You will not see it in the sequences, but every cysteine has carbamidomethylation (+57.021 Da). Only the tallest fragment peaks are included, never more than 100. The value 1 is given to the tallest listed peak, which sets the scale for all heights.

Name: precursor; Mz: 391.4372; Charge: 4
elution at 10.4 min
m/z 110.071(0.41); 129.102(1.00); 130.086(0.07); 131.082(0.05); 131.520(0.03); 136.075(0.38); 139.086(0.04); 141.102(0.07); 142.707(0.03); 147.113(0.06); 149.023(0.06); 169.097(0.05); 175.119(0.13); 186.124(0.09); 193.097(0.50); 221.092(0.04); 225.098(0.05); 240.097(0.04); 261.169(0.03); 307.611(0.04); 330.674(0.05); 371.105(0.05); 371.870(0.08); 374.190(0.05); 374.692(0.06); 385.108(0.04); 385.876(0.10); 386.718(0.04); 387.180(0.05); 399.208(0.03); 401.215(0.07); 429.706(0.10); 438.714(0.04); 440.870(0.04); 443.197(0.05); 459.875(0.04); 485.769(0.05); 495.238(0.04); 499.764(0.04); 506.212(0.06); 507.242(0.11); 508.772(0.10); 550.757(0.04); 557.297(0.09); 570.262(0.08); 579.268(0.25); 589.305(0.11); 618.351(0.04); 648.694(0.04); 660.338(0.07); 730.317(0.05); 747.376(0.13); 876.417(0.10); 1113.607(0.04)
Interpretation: GKGYGSHESAGGRGDK, probability 99%
Mods: none
Elemental formula: C63H99N23O24
Precursor mass error: -2.3 ppm
Explained intensity: 72%
Taxon: Glycine max
Neutral mass: 1561.720 Da
Residues whose order the peaks leave open: G1-K2, G11-D15
What each peak is: 147.113 -> y1 +K, 589.305 -> y6, 660.338 -> y7 +A, 330.674 -> y7++, 747.376 -> y8 +S, 374.190 -> y8++, 876.417 -> y9 +E, 438.714 -> y9++, 507.242 -> y10++ +H, 550.757 -> y11++ +S, 579.268 -> y12++ +G, 440.870 -> y13+++ +Y, 459.875 -> y14+++ +G, 186.124 -> b2 +GK, 129.102 -> y1-H2O, 130.086 -> y1-NH3, 429.706 -> y9-H2O++, 570.262 -> y12-H2O++, 169.097 -> b2-NH3, 443.197 -> b9-H2O++, 387.180 -> parent-NH3++++, 193.097 -> int. GY-CO, 221.092 -> int. GY, 225.098 -> int. SH, 110.071 -> imm(H), 136.075 -> imm(Y)

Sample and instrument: The proteins underwent trypsin digestion. The fragmentation method was HCD, and the measurements were made on Orbitrap Exploris 480.